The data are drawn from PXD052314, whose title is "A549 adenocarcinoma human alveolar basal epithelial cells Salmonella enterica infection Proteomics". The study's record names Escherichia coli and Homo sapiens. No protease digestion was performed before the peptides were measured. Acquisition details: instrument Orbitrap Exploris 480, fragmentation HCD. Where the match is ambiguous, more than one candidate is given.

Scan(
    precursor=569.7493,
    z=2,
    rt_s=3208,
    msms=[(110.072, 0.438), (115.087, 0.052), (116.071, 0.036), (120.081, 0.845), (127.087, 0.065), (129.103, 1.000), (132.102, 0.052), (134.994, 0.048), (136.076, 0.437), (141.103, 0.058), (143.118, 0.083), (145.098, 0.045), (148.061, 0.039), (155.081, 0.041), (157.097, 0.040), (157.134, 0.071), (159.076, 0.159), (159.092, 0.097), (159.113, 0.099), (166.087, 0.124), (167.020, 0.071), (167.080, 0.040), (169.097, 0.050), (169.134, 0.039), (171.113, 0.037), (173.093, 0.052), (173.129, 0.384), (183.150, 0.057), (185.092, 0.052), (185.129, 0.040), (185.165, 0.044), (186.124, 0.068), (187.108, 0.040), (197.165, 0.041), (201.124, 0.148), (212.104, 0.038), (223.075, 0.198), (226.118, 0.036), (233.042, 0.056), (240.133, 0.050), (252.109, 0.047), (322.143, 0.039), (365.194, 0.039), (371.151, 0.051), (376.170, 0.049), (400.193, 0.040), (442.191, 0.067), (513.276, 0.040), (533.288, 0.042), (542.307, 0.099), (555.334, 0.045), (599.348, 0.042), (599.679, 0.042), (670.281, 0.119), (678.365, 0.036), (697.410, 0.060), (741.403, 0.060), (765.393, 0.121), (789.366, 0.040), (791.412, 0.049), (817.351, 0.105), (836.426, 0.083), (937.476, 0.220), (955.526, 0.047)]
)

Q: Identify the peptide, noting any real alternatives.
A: PSADAPMFVM(+15.99)G
Estimated probability: 99%

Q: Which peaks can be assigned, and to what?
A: immonium F (120.081), y2 (223.075), y2-CH4SO (159.076), b7 (670.281), b8 (817.351), b5 (442.191), b2 (185.092), b4 (371.151), int. PMF (376.170), a2 (157.097), b2-H2O (167.080), y3 (322.143)

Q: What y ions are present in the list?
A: y2 and y3.

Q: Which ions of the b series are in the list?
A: b2, b4, b5, b7 and b8.

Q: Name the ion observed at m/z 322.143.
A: The peak at m/z 322.143 is the ion y3, which here means the last 3 residues (VMG), charge 1+.